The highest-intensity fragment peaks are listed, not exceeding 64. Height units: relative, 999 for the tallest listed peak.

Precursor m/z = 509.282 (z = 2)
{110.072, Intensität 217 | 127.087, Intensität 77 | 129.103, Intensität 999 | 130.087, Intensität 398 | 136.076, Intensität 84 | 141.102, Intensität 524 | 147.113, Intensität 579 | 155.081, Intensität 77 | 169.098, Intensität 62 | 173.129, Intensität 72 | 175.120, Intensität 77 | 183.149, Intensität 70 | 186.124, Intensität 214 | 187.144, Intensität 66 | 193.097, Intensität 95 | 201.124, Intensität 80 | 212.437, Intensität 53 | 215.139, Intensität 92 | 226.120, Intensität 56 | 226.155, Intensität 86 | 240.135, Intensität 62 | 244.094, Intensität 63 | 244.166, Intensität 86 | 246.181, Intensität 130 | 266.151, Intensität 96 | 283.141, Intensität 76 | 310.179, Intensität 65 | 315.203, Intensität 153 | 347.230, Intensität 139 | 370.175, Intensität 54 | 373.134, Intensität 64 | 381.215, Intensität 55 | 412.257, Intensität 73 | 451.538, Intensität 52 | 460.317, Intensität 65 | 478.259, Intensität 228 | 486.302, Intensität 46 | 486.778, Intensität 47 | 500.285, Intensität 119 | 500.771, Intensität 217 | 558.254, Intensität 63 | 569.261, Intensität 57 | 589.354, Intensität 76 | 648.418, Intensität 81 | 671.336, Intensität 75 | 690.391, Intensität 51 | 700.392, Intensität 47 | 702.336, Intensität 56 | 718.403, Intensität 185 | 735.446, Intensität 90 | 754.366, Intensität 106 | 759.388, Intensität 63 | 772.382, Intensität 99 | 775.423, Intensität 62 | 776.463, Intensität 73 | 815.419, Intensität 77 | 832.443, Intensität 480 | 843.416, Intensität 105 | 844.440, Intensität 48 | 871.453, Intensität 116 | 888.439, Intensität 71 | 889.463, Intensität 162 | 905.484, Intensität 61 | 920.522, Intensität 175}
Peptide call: [+57.0215]-KNEELTVK (prob. 55%); else K[+57.0215]NEELTVK (prob. 35%)
Taxon: Saccharomyces cerevisiae
Identified fragments (top candidate): 129.103 [y1-18], 147.113 [y1], 832.443 [y7], 130.087 [y1-17], 500.771 [prec-17(2+)], 186.124 [b1], 718.403 [y6], 347.230 [y3], 246.181 [y2], 871.453 [b7], 754.366 [b6-18], 772.382 [b6], 815.419 [y7-17], 283.141 [b2-17], 589.354 [y5], 671.336 [b5], 460.317 [y4], 373.134 [int(NEE)], 558.254 [b4], 700.392 [y6-18]

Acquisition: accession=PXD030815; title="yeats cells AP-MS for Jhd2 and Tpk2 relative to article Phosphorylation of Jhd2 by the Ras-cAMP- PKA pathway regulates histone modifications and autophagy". Organism: Saccharomyces cerevisiae. Recorded for this sample: material: affinity-purified protein complexes from cell lysate; medium: YPD rich medium; time: grown to OD600 1.0; extract: anti-FLAG or IgG bead affinity purification, on-bead trypsin digest. The digest was prepared with trypsin. Acquired on Q Exactive HF with HCD.